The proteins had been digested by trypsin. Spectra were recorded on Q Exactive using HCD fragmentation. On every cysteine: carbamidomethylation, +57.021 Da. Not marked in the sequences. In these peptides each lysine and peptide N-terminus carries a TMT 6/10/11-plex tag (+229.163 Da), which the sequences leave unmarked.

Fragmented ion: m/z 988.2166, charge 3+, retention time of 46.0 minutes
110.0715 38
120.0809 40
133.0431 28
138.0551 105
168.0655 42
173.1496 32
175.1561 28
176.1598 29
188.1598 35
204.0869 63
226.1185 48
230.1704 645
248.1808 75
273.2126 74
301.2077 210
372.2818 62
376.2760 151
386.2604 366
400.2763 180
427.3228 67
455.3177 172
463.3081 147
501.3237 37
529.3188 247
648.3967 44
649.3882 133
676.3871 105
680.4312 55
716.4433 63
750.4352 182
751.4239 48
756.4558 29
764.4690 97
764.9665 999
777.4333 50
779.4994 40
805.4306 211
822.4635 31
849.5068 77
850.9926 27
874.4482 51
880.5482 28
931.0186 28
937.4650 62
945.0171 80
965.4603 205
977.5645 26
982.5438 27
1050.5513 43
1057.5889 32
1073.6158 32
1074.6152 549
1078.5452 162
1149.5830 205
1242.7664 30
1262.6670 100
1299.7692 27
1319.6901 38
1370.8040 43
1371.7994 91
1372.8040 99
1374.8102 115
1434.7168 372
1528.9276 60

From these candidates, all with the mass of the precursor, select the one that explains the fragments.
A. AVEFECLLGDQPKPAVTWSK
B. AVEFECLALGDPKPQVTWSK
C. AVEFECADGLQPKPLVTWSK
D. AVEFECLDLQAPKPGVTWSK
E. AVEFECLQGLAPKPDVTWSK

Candidate B.

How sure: 99%
Matched peaks:
ion	m/z
F immonium	120.0809
C(cam) immonium	133.0431
int(PQ)	226.1185
cleaved tag	230.1704
a1	273.2126
b1	301.2077
a2	372.2818
y1	376.2760
b2	400.2763
int(PK-CO)	427.3228
int(PK)	455.3177
y2	463.3081
a3	501.3237
b3	529.3188
a4	648.3967
y3	649.3882
b4	676.3871
int(PKPQ)	680.4312
y8++	716.4433
y4	750.4352
y9-NH3++	756.4558
y9++	764.9665
a5	777.4333
int(PKPQV)	779.4994
b5	805.4306
y5	849.5068
y11++	850.9926
int(PKPQVT)	880.5482
a6	937.4650
b13++	945.0171
b6	965.4603
y6	977.5645
parent-NH3+++	982.5438
a7	1050.5513
y7	1074.6152
b7	1078.5452
b8	1149.5830
b9	1262.6670
b10	1319.6901
b11	1434.7168
y9	1528.9276